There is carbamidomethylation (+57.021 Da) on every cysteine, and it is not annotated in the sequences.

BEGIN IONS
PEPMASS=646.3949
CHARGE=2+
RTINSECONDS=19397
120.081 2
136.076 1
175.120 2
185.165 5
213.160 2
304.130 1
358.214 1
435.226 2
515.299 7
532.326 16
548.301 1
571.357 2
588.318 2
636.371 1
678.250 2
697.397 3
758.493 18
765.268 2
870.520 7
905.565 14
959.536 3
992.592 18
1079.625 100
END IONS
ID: LVSSFLLPFLR
Estimated confidence: confident, 99%
Lower-ranked matches: n/a
Mods: none
Formula: C64H102N14O14
Mass error: +4.1 ppm
Matched intensity: 88%
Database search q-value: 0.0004
From protein: HEAT repeat-containing protein 1 (BN1205_095120, B6KAG9)
Protein positions: 1651-1661
Measured neutral mass: 1290.775 Da
Residues the ladder does not order: L1-V2, P8-L10
Assignments: 120.081 (imm F) | 175.120 (y1) | 185.165 (a2) | 213.160 (b2) | 358.214 (int(LPF)) | 435.226 (int(SSFL)) | 515.299 (y4-NH3) | 532.326 (y4) | 758.493 (y6) | 905.565 (y7) | 992.592 (y8) | 1079.625 (y9)

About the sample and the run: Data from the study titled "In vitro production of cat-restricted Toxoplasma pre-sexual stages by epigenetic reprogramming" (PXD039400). The study's record names Homo sapiens and Toxoplasma gondii RH. Experimental condition: strain: RH AP2XII-1 mAID / AP2XI-2 mAID; material: infected human foreskin fibroblast cells; genotype: AP2XII-1 and AP2XI-2 conditional double knockdown (auxin-inducible degron); treatment: indole-3-acetic acid (AP2 depletion); time: 48 h; medium: DMEM with 10% fetal bovine serum. The peptides result from digestion with trypsin. Instrument of acquisition: Q Exactive HF.